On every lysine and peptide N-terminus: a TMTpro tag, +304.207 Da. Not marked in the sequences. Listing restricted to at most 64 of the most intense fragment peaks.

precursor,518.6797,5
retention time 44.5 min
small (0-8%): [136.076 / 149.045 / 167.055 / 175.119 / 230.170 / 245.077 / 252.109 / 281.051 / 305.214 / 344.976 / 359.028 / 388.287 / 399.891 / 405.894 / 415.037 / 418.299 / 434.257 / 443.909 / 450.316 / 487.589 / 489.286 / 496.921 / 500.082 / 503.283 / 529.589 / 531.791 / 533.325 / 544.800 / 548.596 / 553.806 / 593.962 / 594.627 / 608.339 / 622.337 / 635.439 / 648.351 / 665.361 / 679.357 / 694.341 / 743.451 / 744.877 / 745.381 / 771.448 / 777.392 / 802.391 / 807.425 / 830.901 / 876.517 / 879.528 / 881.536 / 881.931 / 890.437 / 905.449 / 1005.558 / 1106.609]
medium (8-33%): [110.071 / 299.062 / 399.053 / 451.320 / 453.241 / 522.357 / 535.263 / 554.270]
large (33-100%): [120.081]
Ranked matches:
#1 RFYPHTHNMDGFFIAK: 99%
Modified residues: only the fixed ones
Elemental formula: C109[13C]14H179N27[15N]4O28S
Calculated mass: 2588.3608 Da
Error: +0.5 ppm
Protein: 28S rRNA (cytosine(4447)-C(5))-methyltransferase (NOP2, P46087)
Taxon: Homo sapiens
Observed mass: 2588.362 Da
Fragment annotation:
y1 +K 451.320
y2 +A 522.357
y3 +I 635.439
b3 +RFY 771.448
b5 +PH 1005.558
b5++ 503.283
b6 +T 1106.609
b6++ 553.806
b7++ +H 622.337
b8++ +N 679.357
b8+++ 453.241
b9++ +M 744.877
b9+++ 496.921
b10++ +D 802.391
b10+++ 535.263
b11++ +G 830.901
b11+++ 554.270
b6-H2O++ 544.800
a3 743.451
int HN 252.109
imm(H) 110.071
imm(F) 120.081
imm(Y) 136.076
cleaved tag 305.214
b9++ iso1 745.381

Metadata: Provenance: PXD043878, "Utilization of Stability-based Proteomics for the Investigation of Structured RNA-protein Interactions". Species: Homo sapiens. Recorded for this sample: strain: LNCaP; material: nuclear lysate. The digest was prepared with trypsin. Acquired on Orbitrap Exploris 480 with HCD.